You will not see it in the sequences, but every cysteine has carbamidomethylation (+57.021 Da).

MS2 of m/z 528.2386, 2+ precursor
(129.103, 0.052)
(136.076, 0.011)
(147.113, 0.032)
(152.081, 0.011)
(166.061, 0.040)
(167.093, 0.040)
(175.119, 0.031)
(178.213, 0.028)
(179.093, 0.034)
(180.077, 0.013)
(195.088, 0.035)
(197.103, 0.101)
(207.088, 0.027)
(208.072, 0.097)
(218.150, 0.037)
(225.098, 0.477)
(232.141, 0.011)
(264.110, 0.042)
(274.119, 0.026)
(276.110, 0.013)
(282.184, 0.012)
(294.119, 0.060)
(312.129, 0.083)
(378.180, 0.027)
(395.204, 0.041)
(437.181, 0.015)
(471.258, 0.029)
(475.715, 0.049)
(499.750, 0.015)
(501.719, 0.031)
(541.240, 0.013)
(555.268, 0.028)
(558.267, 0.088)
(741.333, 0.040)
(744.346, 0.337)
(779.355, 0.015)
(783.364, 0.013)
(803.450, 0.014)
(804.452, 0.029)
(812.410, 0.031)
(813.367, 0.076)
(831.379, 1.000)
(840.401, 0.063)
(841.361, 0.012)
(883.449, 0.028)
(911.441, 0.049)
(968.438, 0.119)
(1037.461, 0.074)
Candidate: SHSWYYGR (almost certain, 99%)
Modified residues: none
Molecular formula: C49H62N14O13
Calculated mass: 1054.4621 Da
Error: +0.5 ppm
Explained intensity: 73%
Order taken from the database: none
Fragment matches:
y(6) 831.38
b(2) 225.10
y(5) 744.35
y(7) 968.44
a(2) 197.10
y(4) 558.27
b(3) 312.13
y(6)-H2O 813.37
b(3)-H2O 294.12
y(7)-H2O(2+) 475.72
y(3) 395.20
y(1) 175.12
y(3)-NH3 378.18
b(2)-H2O 207.09
internal SW 274.12
internal SWY 437.18
y(4)-NH3 541.24
y(2) 232.14
immonium Y 136.08

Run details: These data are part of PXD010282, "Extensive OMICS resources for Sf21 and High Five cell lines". The study's record names Spodoptera frugiperda and Trichoplusia ni. The sample: strain: High Five; material: cells; extract: tryptic peptides, high pH reversed-phase prefractionated; method: MaxQuant Andromeda peak list, HCD FTMS. Peptides were produced with trypsin as the protease. Where isotope peaks gave a fragment's charge, it was converted to its singly charged m/z.